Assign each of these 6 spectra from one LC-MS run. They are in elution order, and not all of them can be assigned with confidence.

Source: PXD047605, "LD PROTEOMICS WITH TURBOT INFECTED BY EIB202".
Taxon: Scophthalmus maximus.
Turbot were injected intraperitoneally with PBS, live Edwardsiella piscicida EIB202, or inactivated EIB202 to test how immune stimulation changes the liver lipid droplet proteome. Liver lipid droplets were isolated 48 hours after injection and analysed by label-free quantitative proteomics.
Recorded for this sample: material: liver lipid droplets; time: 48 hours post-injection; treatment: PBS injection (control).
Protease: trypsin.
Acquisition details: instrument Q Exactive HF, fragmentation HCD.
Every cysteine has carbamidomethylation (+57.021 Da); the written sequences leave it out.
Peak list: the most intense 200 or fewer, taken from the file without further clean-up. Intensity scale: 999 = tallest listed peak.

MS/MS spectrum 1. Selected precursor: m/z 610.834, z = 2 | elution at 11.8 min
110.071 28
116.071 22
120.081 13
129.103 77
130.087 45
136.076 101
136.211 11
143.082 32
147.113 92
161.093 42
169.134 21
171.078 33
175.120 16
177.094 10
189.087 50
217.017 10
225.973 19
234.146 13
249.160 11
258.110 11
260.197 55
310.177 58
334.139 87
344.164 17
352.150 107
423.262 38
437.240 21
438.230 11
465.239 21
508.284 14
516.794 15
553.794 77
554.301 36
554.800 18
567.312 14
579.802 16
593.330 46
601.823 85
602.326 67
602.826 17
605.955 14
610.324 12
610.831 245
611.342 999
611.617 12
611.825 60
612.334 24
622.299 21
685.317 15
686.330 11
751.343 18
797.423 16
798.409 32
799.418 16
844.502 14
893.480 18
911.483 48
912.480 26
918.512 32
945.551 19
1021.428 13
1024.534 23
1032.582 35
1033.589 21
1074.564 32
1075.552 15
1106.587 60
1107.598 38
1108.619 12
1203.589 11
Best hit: no confident match

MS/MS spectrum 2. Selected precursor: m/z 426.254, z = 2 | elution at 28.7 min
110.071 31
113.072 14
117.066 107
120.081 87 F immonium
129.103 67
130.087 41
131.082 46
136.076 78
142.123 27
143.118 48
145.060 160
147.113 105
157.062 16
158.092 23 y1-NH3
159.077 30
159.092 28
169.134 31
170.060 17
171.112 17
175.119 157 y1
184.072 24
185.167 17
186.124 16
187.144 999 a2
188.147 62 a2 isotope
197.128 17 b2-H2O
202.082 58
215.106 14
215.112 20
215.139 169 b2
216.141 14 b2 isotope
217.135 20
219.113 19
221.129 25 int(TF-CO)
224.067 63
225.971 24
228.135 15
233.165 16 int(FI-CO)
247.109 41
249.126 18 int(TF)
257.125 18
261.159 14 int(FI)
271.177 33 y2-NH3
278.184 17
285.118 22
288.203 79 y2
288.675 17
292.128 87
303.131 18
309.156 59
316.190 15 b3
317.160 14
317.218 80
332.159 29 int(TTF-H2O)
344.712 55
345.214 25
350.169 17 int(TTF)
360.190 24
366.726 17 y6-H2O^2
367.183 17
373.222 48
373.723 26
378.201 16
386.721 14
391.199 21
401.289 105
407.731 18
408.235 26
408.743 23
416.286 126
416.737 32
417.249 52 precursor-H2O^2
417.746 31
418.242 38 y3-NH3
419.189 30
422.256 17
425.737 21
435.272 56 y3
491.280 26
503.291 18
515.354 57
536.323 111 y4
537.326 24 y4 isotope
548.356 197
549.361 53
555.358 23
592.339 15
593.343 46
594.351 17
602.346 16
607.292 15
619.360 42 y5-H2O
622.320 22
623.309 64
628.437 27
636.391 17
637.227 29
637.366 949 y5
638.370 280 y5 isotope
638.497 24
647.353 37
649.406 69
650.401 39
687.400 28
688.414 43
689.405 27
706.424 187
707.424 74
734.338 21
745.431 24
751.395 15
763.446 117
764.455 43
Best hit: TITTFIR 0.75; anything else 0.25

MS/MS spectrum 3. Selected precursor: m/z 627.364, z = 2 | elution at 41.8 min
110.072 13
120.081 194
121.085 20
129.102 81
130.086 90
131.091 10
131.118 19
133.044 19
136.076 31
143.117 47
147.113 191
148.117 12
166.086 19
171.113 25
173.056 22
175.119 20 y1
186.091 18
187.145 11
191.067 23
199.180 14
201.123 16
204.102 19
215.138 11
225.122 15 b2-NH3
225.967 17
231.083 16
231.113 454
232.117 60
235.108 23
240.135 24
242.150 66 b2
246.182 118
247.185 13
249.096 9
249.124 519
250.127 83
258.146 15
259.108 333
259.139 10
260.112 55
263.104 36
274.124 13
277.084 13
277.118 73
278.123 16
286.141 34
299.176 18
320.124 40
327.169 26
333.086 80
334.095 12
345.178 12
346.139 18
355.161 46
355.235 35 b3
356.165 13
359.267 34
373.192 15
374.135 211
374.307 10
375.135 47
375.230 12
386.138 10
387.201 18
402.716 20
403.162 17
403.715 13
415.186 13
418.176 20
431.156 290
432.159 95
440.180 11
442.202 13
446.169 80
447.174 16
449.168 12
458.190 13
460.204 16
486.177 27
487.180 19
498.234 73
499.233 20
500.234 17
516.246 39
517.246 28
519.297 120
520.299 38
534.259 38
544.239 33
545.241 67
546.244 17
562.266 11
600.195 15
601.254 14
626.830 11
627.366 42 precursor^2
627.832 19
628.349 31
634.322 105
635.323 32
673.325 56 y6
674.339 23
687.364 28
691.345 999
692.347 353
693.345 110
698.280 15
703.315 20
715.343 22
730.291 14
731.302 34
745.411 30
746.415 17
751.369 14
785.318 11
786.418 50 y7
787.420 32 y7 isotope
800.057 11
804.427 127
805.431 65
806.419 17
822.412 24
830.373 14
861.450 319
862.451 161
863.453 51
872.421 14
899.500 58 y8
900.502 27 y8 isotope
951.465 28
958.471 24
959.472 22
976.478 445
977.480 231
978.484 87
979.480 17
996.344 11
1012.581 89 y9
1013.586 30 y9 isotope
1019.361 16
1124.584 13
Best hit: LQLLINESPAR 0.35; anything else 0.65

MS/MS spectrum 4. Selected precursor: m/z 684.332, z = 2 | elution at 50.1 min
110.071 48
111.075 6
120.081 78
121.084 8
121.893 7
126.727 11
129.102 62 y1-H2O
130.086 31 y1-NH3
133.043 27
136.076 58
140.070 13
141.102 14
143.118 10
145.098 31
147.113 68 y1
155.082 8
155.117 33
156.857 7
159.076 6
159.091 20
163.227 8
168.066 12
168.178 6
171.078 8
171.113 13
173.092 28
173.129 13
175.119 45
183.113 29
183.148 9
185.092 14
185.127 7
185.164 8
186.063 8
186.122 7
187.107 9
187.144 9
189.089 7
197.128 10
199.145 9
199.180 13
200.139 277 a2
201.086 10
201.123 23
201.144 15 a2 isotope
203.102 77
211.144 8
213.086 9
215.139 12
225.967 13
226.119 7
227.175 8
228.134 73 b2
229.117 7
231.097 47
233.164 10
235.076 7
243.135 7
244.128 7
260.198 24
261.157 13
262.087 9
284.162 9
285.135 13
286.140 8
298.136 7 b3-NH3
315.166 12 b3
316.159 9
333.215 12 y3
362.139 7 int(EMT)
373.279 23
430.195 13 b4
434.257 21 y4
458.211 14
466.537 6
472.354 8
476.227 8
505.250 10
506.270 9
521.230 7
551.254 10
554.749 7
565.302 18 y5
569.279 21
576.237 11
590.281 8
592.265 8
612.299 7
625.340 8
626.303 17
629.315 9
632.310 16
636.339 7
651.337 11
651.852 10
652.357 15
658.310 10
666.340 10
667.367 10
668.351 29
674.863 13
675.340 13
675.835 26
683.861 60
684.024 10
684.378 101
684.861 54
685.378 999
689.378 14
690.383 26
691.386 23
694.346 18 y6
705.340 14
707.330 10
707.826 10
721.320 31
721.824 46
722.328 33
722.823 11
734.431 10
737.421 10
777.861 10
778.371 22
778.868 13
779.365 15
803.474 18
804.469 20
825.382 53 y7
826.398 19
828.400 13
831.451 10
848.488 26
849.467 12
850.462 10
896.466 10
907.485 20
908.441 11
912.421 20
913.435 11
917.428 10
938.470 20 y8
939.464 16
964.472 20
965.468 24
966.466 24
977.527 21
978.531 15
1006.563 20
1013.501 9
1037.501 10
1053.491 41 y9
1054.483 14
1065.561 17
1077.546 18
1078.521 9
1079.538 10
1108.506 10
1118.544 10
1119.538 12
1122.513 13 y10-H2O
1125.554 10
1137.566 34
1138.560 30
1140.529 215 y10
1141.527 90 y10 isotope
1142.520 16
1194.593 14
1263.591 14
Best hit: NISDIMEMTSVK 0.99
Modifications: none | Monoisotopic mass: 1366.6472 Da
Likely interfering peptide: TECENDFVLIK, 2+, precursor 684.32. Ions: 231.097 -> b2, 260.198 -> y2, 373.279 -> y3, 848.488 -> y7, 977.527 -> y8, 1137.566 -> y9

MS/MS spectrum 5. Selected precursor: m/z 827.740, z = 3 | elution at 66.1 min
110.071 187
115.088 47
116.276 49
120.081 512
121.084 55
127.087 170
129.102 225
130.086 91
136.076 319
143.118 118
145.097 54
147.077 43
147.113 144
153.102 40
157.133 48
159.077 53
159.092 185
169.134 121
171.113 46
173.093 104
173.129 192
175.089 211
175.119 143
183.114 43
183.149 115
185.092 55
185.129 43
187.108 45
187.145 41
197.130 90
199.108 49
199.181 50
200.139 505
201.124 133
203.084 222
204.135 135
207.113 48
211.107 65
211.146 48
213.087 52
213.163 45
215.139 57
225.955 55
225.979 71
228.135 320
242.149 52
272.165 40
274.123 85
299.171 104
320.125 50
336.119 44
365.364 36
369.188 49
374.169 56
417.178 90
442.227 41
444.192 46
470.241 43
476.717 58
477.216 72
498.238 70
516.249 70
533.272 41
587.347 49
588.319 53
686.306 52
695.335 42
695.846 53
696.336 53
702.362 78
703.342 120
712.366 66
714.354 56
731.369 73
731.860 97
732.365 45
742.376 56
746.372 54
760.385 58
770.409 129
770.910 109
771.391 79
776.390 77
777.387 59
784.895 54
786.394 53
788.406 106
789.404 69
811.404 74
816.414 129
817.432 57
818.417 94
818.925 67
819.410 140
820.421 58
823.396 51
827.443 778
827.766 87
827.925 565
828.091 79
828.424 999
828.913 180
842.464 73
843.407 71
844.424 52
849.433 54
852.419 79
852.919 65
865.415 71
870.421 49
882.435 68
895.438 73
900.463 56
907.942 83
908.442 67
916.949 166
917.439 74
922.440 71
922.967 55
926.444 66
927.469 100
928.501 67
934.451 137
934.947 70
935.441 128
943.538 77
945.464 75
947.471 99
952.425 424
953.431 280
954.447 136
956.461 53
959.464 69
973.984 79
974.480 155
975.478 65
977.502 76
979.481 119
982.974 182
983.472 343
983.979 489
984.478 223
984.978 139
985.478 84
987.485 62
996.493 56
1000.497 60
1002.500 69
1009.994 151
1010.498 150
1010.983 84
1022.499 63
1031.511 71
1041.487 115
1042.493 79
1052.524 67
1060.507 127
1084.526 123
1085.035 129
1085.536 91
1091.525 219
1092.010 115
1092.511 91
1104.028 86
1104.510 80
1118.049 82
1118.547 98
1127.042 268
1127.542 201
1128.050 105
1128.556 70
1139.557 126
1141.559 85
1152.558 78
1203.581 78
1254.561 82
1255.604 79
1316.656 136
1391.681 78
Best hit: not identified

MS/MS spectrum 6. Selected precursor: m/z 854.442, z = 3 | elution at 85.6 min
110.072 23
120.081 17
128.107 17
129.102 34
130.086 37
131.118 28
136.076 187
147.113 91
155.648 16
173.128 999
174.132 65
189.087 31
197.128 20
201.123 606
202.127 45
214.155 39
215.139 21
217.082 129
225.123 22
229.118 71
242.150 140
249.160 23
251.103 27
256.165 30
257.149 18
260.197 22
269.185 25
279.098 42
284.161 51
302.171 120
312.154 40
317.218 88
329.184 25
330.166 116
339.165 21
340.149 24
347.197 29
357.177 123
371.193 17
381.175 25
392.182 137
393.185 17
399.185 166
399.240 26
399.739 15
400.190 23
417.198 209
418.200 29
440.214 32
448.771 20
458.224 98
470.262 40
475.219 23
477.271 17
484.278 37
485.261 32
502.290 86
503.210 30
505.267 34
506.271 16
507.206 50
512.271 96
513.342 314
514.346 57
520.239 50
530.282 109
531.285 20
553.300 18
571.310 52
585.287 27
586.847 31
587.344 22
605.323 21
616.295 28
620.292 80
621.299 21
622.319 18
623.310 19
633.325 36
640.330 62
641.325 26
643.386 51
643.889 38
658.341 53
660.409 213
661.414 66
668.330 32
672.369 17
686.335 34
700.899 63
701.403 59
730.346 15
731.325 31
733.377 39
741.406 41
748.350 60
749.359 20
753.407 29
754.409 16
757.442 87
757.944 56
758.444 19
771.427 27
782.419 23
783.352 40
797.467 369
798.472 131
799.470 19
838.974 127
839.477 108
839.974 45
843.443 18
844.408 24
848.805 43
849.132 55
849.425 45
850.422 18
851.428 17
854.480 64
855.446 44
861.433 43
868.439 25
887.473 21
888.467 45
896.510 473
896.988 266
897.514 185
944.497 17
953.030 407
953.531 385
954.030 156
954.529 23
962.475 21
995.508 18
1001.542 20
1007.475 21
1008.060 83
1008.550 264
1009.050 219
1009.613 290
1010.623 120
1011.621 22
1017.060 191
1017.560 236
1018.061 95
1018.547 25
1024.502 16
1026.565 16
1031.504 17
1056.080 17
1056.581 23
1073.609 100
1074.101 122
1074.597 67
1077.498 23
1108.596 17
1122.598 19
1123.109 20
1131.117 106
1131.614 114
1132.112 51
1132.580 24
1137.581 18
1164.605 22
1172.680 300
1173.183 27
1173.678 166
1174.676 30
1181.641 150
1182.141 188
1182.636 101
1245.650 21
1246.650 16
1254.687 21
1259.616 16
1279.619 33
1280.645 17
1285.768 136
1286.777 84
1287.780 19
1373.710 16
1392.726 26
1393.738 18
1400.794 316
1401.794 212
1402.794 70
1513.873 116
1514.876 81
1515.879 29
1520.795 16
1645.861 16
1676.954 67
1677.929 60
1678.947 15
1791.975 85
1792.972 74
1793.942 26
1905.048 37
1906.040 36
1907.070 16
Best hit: unidentified
Several fragments fit a peptide of similar m/z: SLTDLQLDYIDLYLVHFPVGLK, 3+, precursor 854.80. Ions: 147.113 -> y1, 201.123 -> b2, 260.197 -> y2, 302.171 -> b3, 317.218 -> y3, 417.198 -> b4, 513.342 -> y5, 530.282 -> b5, 658.341 -> b6, 660.409 -> y6, 771.427 -> b7, 797.467 -> y7, 1009.613 -> y9, 1172.680 -> y10, 1285.768 -> y11, 1400.794 -> y12, 1513.873 -> y13, 1791.975 -> y15, 1905.048 -> y16